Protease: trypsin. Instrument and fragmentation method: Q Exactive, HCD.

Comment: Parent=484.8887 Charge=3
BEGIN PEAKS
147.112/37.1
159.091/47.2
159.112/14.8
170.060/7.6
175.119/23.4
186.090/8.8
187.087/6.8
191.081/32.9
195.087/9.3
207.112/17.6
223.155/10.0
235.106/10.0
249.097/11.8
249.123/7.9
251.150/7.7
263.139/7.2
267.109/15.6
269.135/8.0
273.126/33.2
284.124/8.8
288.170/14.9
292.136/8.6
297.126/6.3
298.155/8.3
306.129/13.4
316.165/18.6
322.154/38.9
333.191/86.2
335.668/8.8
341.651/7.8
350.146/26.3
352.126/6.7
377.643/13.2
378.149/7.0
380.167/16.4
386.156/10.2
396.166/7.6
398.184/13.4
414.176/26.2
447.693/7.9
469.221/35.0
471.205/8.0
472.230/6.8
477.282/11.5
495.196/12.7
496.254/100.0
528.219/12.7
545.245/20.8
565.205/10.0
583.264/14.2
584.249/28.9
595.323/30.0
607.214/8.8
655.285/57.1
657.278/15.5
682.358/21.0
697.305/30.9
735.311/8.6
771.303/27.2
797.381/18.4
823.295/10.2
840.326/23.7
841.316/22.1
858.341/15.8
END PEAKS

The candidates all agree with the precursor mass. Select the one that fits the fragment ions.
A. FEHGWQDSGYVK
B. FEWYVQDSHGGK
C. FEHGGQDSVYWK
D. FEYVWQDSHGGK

Chosen: C (FEHGGQDSVYWK). Counting the matched b and y ions gives 4 for A, 1 for B, 11 for C and 1 for D.

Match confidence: 99%
Ions assigned:
mz,ion
147.11,y1
159.09,W immonium
195.09,int. HG
249.10,int. EH-H2O
249.12,a2
263.14,int. VY
267.11,int. EH
316.17,y2-NH3
333.19,y2
377.64,b7-NH3^2
380.17,int. HGGQ
386.16,b7^2
396.17,b3-H2O
414.18,b3
496.25,y3
528.22,b5
595.32,y4
682.36,y5
771.30,b7
797.38,y6
840.33,b8-H2O
841.32,b8-NH3
858.34,b8